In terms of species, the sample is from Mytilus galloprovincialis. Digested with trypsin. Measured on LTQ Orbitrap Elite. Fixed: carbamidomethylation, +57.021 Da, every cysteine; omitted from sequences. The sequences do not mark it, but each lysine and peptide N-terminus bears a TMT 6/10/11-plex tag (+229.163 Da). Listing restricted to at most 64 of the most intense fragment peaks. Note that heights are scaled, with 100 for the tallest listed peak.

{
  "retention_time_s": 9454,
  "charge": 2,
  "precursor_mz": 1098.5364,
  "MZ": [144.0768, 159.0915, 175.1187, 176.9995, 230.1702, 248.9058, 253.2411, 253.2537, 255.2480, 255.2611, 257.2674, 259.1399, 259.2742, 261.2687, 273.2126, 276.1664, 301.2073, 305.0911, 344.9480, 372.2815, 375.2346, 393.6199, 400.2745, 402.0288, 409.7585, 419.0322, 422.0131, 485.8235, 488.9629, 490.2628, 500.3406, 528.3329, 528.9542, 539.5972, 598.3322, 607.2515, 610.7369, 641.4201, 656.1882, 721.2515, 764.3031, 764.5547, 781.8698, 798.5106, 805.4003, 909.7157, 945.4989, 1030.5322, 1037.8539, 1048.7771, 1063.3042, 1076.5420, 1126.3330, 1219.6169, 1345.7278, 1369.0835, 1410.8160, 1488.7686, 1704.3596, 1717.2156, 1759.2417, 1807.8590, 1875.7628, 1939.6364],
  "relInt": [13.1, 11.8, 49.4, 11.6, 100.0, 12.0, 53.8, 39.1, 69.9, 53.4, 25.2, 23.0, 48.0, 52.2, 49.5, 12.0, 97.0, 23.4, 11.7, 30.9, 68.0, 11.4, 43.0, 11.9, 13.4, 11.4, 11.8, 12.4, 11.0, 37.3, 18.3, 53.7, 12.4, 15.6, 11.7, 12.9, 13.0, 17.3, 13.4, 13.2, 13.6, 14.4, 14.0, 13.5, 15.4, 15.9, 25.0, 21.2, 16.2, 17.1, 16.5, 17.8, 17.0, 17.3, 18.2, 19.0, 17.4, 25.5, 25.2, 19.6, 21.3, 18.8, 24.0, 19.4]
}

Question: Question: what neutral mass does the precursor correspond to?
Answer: 2195.058 Da [(m/z − 1.00728) × 2].

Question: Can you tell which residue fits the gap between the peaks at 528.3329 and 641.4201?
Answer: Measured gap 113.0872 versus residue mass 113.0841: a match to leucine or isoleucine (L/I).

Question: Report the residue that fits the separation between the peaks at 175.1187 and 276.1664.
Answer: Peak-to-peak difference 101.0477; matches threonine (T), residue mass 101.0477.

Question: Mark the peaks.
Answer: 159.0915: imm. W, 175.1187: y(1)+, 230.1702: cleaved tag, 259.1399: y(2)-NH3+, 273.2126: a(1)+, 276.1664: y(2)+, 301.2073: b(1)+, 305.0911: int CSG, 372.2815: a(2)+, 375.2346: y(3)+, 400.2745: b(2)+, 490.2628: y(4)+, 500.3406: a(3)+, 528.3329: b(3)+, 641.4201: b(4)+, 805.4003: y(7)+, 945.4989: b(7)+, 1076.5420: b(8)+

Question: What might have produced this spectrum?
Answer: AVQICSGMWESLDDVTR
Assignment confidence: 99%

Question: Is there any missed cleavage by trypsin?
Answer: No site was missed.

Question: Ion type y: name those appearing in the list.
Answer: y1, y2, y3, y4 and y7.